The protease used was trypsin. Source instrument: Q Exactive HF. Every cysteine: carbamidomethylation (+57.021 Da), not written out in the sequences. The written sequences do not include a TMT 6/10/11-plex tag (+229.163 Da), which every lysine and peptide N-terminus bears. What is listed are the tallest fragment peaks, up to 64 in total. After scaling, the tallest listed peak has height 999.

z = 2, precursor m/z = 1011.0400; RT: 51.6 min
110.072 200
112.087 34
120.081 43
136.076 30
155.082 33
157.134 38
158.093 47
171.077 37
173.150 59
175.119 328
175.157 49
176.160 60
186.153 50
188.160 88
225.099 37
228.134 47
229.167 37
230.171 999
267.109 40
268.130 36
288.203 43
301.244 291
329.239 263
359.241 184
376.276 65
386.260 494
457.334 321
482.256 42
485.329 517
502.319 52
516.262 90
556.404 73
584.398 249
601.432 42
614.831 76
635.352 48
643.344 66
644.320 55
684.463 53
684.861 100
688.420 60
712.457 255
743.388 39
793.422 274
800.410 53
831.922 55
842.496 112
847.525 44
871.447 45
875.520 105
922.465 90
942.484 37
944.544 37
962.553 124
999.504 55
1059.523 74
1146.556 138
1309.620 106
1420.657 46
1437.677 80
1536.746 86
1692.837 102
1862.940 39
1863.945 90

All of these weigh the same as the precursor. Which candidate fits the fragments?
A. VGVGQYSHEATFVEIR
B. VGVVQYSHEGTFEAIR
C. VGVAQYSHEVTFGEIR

Best fit: B

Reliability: 0.99
Assigned peaks: 110.07 is imm. H | 112.09 is imm. R-NH3 | 120.08 is imm. F | 136.08 is imm. Y | 158.09 is y1-NH3 | 175.12 is y1 | 225.10 is int. SH | 228.13 is int. VQ | 230.17 is tag ion | 267.11 is int. HE | 288.20 is y2 | 301.24 is a1 | 329.24 is b1 | 359.24 is y3 | 386.26 is b2 | 457.33 is a3 | 485.33 is b3 | 556.40 is a4 | 584.40 is b4 | 614.83 is b9²⁺ | 635.35 is y5 | 643.34 is b10²⁺ | 684.46 is a5 | 684.86 is b11-H2O²⁺ | 712.46 is b5 | 793.42 is y7 | 831.92 is b13²⁺ | 847.53 is a6 | 875.52 is b6 | 922.47 is y8 | 944.54 is b7-H2O | 962.55 is b7 | 1059.52 is y9 | 1146.56 is y10 | 1309.62 is y11 | 1420.66 is y12-NH3 | 1437.68 is y12 | 1536.75 is y13 | 1692.84 is y15